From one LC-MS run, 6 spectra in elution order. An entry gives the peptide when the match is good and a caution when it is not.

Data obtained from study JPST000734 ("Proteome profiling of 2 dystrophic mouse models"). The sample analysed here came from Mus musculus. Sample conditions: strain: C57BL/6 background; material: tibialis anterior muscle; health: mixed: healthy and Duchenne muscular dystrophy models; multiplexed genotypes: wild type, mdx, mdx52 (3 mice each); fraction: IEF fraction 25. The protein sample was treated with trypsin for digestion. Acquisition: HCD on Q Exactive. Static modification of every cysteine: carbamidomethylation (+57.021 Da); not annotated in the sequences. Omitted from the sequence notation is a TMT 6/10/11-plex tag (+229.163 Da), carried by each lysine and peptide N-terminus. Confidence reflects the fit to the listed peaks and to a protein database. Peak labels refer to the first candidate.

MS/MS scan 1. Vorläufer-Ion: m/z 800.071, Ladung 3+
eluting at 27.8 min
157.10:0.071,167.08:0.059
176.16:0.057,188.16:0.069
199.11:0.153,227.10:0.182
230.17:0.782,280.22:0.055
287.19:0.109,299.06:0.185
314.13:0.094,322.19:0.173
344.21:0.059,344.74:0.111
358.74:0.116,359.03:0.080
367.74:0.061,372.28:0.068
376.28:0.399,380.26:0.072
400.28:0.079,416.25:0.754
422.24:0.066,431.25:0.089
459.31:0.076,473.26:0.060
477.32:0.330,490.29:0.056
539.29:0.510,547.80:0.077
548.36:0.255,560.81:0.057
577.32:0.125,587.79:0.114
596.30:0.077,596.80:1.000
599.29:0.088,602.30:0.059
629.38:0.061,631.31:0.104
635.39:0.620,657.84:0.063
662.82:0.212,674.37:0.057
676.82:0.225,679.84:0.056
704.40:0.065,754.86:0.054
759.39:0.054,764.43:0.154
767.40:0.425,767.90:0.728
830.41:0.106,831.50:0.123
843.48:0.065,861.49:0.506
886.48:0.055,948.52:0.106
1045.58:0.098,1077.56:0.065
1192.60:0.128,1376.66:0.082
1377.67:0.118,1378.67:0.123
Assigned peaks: 376.28 y1, 477.32 y2, 548.36 y3, 635.39 y4, 764.43 y5, 861.49 y6, 431.25 y6++, 948.52 y7, 1045.58 y8, 358.74 b2++, 831.50 b3, 416.25 b3++, 1077.56 b5, 539.29 b5++, 1192.60 b6, 596.80 b6++, 676.82 b7++, 459.31 y2-H2O, 843.48 y6-H2O, 422.24 y6-H2O++, 473.26 b4-NH3++, 587.79 b6-H2O++, 199.11 internal PE-CO, 227.10 internal PE, 314.13 internal SPE, 230.17 intact tag
First choice: KEDMDDCPSPESATK picked at isotope +1
ID confidence: confident

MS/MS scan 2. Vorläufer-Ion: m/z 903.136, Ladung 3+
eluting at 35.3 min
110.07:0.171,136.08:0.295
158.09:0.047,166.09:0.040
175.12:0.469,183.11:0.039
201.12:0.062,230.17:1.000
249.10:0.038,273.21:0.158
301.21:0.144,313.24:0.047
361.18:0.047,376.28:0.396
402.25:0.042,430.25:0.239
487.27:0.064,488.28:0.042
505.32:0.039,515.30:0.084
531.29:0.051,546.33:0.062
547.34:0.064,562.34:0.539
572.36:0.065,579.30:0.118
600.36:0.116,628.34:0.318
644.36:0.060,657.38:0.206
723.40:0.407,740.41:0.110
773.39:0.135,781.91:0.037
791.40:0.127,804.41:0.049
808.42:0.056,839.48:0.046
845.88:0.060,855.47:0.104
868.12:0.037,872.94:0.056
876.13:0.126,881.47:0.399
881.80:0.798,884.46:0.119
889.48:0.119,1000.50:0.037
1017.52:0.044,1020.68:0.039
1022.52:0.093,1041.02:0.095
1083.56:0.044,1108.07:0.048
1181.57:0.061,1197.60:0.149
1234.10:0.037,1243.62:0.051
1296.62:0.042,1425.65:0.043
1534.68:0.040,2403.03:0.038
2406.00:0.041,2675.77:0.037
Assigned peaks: 376.28 y1, 505.32 y2, 562.34 y3, 644.36 y9++, 723.40 y11++, 301.21 b1, 430.25 b2, 487.27 b3, 600.36 b4, 657.38 b5, 804.41 b6, 1017.52 b8, 740.41 b6-CH4SO, 839.48 b7-CH4SO, 1000.50 b8-NH3, 1197.60 b10-CH4SO, 273.21 a1, 402.25 a2, 572.36 a4, 881.47 precursor-CH4SO+++, 230.17 intact tag, 881.80 precursor-CH4SO+++ isotope
First choice: AEGLGM(+15.99)VNEDGTVINRQN(+0.98)GEK picked at isotope +1
ID confidence: fairly confident

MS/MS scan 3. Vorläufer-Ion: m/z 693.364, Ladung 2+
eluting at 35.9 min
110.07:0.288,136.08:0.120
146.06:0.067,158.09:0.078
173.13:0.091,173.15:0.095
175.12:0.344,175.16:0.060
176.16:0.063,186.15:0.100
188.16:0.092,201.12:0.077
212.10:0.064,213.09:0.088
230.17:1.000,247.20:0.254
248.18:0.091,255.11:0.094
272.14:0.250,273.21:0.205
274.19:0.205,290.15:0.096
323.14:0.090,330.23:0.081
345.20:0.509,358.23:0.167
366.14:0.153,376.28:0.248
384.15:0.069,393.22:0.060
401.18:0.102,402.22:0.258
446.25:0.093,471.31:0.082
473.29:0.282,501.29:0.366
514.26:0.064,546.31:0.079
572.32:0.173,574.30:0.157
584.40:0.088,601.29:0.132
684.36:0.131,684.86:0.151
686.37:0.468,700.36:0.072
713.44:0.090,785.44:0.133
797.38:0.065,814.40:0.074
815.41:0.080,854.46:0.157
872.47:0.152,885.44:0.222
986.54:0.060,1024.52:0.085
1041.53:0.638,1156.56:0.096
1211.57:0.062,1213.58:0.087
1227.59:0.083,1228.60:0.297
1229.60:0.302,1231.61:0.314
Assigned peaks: 175.12 y1, 272.14 y2, 401.18 y3, 514.26 y4, 601.29 y5, 700.36 y6, 814.40 y7, 885.44 y8, 1041.53 y10, 345.20 b1, 402.22 b2, 501.29 b3, 572.32 b4, 686.37 b5, 785.44 b6, 872.47 b7, 158.09 y1-NH3, 255.11 y2-NH3, 384.15 y3-NH3, 797.38 y7-NH3, 1024.52 y10-NH3, 854.46 b7-H2O, 473.29 a3, 684.36 precursor-H2O++, 684.86 precursor-NH3++, 173.13 internal SI-CO, 201.12 internal SI, 230.17 intact tag
First choice: DGVANVSIED(-18.01)R
ID confidence: fairly confident

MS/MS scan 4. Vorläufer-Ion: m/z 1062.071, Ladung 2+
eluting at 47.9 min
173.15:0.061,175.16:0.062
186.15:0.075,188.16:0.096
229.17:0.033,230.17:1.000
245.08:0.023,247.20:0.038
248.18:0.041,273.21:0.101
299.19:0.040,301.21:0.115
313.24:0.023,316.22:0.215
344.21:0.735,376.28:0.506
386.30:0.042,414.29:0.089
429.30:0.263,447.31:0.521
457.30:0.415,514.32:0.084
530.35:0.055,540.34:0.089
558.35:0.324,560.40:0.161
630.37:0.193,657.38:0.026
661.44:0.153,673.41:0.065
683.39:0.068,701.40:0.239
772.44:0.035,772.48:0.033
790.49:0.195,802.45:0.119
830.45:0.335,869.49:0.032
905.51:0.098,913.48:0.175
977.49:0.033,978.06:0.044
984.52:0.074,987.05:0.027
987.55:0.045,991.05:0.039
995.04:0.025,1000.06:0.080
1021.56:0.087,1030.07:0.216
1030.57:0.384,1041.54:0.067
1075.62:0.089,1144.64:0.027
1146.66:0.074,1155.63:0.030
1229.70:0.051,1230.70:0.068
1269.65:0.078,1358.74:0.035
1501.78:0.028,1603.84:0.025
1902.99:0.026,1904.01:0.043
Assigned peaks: 376.28 y1, 447.31 y2, 560.40 y3, 661.44 y4, 790.49 y5, 905.51 y6, 1075.62 y8, 1146.66 y9, 344.21 b1, 457.30 b2, 558.35 b3, 701.40 b4, 830.45 b5, 977.49 b6, 772.48 y5-H2O, 1229.70 y10-CH4SO, 1358.74 y11-CH4SO, 540.34 b3-H2O, 683.39 b4-H2O, 913.48 b6-CH4SO, 984.52 b7-CH4SO, 1041.54 b8-CH4SO, 1269.65 b10-CH4SO, 316.22 a1, 429.30 a2, 530.35 a3, 673.41 a4, 802.45 a5, 1030.07 precursor-CH4SO++, 245.08 internal DE, 230.17 intact tag, 1030.57 precursor-CH4SO++ isotope, 1230.70 y10-CH4SO isotope
First choice: NLTE(+14.02)EM(+15.99)AGLDETIAK
ID confidence: fairly confident

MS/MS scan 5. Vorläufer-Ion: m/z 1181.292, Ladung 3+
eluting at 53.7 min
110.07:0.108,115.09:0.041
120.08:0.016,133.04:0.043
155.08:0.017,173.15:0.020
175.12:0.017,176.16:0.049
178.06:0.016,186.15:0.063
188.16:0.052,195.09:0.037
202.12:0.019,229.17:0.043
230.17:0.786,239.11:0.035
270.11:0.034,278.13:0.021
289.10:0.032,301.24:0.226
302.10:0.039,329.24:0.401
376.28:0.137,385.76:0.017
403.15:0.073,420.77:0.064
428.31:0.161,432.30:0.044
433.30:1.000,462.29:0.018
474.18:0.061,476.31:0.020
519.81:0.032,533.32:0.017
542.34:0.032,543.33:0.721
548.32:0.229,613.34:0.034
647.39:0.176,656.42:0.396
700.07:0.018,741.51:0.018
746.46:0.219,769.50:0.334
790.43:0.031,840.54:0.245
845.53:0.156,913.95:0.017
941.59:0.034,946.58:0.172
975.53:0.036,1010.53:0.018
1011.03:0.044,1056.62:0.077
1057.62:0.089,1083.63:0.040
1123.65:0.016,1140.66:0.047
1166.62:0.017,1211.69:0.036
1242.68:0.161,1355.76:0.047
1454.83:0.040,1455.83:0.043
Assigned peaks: 376.28 y1, 433.30 y2, 548.32 y3, 647.39 y4, 746.46 y5, 845.53 y6, 946.58 y7, 1083.63 y8, 1140.66 y9, 1211.69 y10, 329.24 b1, 428.31 b2, 543.33 b3, 656.42 b4, 769.50 b5, 840.54 b6, 941.59 b7, 1056.62 b8, 1242.68 b10, 1355.76 b11, 1454.83 b12, 533.32 y8-H2O++, 301.24 a1, 741.51 a5, 195.09 internal GH, 239.11 internal HT, 289.10 internal CQ, 302.10 internal DAD, 403.15 internal TDAD, 110.07 Imm-H, 133.04 Imm-C(cam), 230.17 intact tag, 1057.62 b8 isotope, 1455.83 b12 isotope
First choice: VVDLLATDADIVSRCQGGN(+0.98)NAGHTVVVDGK picked at isotope +2
ID confidence: doubtful
Alternative assignments: VVDLLATDADIVSRCQGGNN(+0.98)AGHTVVVDGK picked at isotope +2, doubtful; VVDLLATDADIVSRCQ(+0.98)GGNNAGHTVVVDGK picked at isotope +2, doubtful

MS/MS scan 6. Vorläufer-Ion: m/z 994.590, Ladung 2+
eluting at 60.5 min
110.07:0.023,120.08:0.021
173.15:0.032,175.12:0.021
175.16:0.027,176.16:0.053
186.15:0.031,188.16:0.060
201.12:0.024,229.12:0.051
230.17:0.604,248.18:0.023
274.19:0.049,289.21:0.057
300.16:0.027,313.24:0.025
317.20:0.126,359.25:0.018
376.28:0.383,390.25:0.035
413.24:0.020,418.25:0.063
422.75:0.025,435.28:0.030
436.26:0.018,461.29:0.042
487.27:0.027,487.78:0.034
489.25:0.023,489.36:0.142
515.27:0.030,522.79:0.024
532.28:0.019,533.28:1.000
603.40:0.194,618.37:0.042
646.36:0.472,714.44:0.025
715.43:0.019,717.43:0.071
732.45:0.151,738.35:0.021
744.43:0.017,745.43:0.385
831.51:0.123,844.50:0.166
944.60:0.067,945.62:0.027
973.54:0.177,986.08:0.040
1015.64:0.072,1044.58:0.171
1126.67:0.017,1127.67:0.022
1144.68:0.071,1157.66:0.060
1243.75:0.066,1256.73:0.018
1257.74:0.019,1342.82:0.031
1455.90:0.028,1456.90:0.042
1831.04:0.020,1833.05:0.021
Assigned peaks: 376.28 y1, 489.36 y2, 603.40 y3, 732.45 y4, 831.51 y5, 944.60 y6, 1015.64 y7, 1144.68 y8, 1243.75 y9, 1342.82 y10, 1455.90 y11, 317.20 b1, 418.25 b2, 533.28 b3, 646.36 b4, 745.43 b5, 844.50 b6, 973.54 b7, 1044.58 b8, 1157.66 b9, 1256.73 b10, 359.25 y1-NH3, 714.44 y4-H2O, 1126.67 y8-H2O, 515.27 b3-H2O, 289.21 a1, 390.25 a2, 618.37 a4, 717.43 a5, 201.12 internal DL-CO, 229.12 internal DL, 300.16 internal VEA, 413.24 internal VEAI, 230.17 intact tag, 1127.67 y8-H2O isotope, 1257.74 b10 isotope, 1456.90 y11 isotope
First choice: STDLVVEAIVENLK
ID confidence: confident